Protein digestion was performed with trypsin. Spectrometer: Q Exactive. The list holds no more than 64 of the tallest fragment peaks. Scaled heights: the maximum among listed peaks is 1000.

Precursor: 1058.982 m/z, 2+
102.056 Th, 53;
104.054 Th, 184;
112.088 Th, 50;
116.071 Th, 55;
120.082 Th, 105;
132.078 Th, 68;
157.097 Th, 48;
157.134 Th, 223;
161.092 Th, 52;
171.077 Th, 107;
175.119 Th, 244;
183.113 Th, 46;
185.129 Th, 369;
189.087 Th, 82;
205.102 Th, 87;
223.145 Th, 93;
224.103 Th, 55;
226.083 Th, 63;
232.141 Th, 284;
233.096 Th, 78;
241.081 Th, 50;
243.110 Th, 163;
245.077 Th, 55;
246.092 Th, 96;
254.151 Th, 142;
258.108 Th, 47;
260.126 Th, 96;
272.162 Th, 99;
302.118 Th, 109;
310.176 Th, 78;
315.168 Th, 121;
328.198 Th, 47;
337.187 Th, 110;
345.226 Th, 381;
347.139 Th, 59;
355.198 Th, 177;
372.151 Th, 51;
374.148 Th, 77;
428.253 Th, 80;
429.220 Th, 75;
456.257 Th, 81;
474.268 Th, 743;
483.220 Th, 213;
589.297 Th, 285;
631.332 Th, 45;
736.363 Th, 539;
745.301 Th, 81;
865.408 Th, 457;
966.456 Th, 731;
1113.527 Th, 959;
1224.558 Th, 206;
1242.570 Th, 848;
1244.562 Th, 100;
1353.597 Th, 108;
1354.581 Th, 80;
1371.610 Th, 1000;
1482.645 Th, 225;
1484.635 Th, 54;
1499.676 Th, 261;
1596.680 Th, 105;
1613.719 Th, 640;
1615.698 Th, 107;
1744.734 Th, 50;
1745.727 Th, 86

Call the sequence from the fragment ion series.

In neutral form, the 2+ precursor at m/z 1058.982 has a mass of 2115.949 Da.

y series, C-terminal end first, starting from the mass of water plus a proton (19.018):
y1 175.119: +156.101 = R
y2 232.141: +57.022 = G
y3 345.226: +113.085 = L/I
y4 474.268: +129.042 = E
y5 589.297: +115.029 = D
y6 736.363: +147.066 = F
y7 865.408: +129.045 = E
y8 966.456: +101.048 = T
y9 1113.527: +147.071 = F
y10 1242.570: +129.043 = E
y11 1371.610: +129.040 = E
y12 1499.676: +128.066 = Q
y13 1613.719: +114.043 = N
How far from the last y ion to MH+? 503.24 = an unresolved gap

With a proton (1.007) as the starting point, the b ladder from the N-terminus reads:
b2 185.129: +184.122 = a mass that would fit A + L/I
b3 272.162: +87.033 = S

Across the two ladders, b 272.162 to the complement of y 1613.719: 232.08 = a mass that would fit M + T

Combined: <gap 184.122>S<gap 232.08>NQEEFTEFDELGR. These steps give only the mass of each gap. L stands for leucine or isoleucine, which have the same mass.

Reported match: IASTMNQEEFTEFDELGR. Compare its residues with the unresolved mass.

184.122 Da is IA, whose residues add up to 184.121.
232.08 Da is TM, whose residues add up to 232.088.
Calculated mass 2115.942 Da; observed 2115.949 Da.

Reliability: secure, 99%
Peak labels: 175.119: y1, 232.141: y2, 345.226: y3, 474.268: y4, 589.297: y5, 736.363: y6, 865.408: y7, 966.456: y8, 1113.527: y9, 1242.570: y10, 1371.610: y11, 1499.676: y12, 1613.719: y13, 185.129: b2, 272.162: b3, 328.198: y3-NH3, 456.257: y4-H2O, 1224.558: y10-H2O, 1353.597: y11-H2O, 1354.581: y11-NH3, 1482.645: y12-NH3, 1596.680: y13-NH3, 254.151: b3-H2O, 355.198: b4-H2O, 157.134: a2, 161.092: int(ST-CO), 171.077: int(ST-H2O), 189.087: int(ST), 205.102: int(TM-CO), 233.096: int(TM), 243.110: int(NQ), 245.077: int(DE), 246.092: int(MN), 258.108: int(QE), 260.126: int(AST), 347.139: int(TMN), 372.151: int(NQE), 374.148: int(MNQ), 102.056: immonium E, 104.054: immonium M, 112.088: immonium R-NH3, 120.082: immonium F